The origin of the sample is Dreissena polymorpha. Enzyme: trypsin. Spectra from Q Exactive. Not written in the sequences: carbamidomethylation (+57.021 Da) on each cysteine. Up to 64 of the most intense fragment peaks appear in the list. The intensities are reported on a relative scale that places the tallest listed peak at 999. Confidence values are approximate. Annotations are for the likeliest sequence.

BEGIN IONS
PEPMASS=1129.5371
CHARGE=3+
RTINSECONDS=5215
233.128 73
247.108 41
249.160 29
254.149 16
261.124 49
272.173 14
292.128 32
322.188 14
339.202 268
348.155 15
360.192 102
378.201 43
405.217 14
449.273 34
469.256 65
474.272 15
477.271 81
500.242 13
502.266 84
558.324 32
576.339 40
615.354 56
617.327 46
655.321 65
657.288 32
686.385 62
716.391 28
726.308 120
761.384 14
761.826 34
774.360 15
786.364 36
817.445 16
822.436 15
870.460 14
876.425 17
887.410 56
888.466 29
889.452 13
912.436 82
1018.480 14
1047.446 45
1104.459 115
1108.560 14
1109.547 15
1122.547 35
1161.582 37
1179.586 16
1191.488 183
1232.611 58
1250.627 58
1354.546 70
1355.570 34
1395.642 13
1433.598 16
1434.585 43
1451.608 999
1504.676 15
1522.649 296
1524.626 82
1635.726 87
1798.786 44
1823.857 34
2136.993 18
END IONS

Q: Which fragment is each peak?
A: 233.128 is internal PY-CO | 247.108 is b2-H2O+ | 261.124 is internal PY | 292.128 is internal QY | 322.188 is y2+ | 339.202 is internal PLQ | 348.155 is internal PYS | 360.192 is b3-H2O+ | 378.201 is b3+ | 449.273 is a4+ | 469.256 is y3+ | 477.271 is b4+ | 502.266 is internal PLQY | 558.324 is b5-H2O+ | 576.339 is b5+ | 615.354 is internal PLQYL | 655.321 is y5+ | 686.385 is internal PLQYLA | 716.391 is b7-H2O+ | 726.308 is y12++ | 761.826 is y13++ | 786.364 is y6+ | 817.445 is b8-H2O+ | 887.410 is y7+ | 1047.446 is y8+ | 1104.459 is y9+ | 1108.560 is b11+ | 1161.582 is b12-H2O+ | 1179.586 is b12+ | 1191.488 is y10+ | 1232.611 is b13-H2O+ | 1250.627 is b13+ | 1354.546 is y11+ | 1433.598 is y12-H2O+ | 1434.585 is y12-NH3+ | 1451.608 is y12+ | 1522.649 is y13+ | 1635.726 is y14+ | 1798.786 is y15+ | 2136.993 is y18+

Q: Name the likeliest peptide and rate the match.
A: YTIVVSATASDAAPLQYLAPYSGCTMGEFFR (high)

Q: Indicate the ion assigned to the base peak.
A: m/z 1451.608 represents y12+, namely the last 12 residues (PYSGCTMGEFFR), charge 1+.